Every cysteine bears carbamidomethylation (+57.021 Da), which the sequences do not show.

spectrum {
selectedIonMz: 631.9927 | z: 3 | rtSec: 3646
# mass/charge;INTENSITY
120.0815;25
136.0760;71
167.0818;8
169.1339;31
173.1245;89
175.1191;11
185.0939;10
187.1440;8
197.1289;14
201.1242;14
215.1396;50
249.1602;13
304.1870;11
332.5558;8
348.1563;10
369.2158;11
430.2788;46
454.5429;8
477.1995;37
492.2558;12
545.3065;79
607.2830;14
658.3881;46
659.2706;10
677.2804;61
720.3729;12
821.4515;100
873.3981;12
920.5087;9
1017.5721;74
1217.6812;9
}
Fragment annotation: 821.4515 is y7, 545.3065 is y5, 1017.5721 is y9, 136.0760 is Imm-Y, 677.2804 is int. PSYEAE, 430.2788 is y4, 658.3881 is y6, 477.1995 is int. PSYE, 169.1339 is int. VP-CO, 197.1289 is int. VP, 201.1242 is b2, 175.1191 is y1, 348.1563 is int. PSY, 185.0939 is int. PS, 920.5087 is y8, 167.0818 is int. PS-H2O
Proposed sequence: TVPSYEAEPVYIDALAR
Reliability: confident, 99%
Modifications: none
Formula: C86H132N20O28
Calculated monoisotopic mass: 1892.9520 Da
Error: +2.3 ppm
Explained intensity: 68%
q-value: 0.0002
Protein: Ferrochelatase (hemH, P0A3D8)
Neutral mass: 1892.956 Da

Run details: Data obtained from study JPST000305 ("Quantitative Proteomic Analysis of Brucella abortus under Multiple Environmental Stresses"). The sample was prepared from Brucella abortus. Recorded for this sample: strain: 104-M; material: cells. Protease used: trypsin. Tandem mass spectra were obtained on Q Exactive.